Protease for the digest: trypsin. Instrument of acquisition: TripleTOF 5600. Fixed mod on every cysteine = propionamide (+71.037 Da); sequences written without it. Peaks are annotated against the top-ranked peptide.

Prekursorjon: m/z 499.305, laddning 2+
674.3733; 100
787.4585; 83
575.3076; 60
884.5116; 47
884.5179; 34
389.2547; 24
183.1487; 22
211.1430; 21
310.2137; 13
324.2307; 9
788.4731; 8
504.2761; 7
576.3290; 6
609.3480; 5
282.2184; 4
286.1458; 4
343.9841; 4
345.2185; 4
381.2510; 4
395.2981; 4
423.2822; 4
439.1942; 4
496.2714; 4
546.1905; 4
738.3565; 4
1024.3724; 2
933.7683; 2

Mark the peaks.
y6+	674.3733
y7+	787.4585
y5+	575.3076
y8+	884.5179
y3+	389.2547
a2+	183.1487
b2+	211.1430
PLV internal	310.2137
b3+	324.2307
y4+	504.2761
PLVA internal	381.2510
PLVAD internal	496.2714

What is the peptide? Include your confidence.
IPLVADLTR
Confidence: 99%

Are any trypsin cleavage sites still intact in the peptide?
The peptide contains none.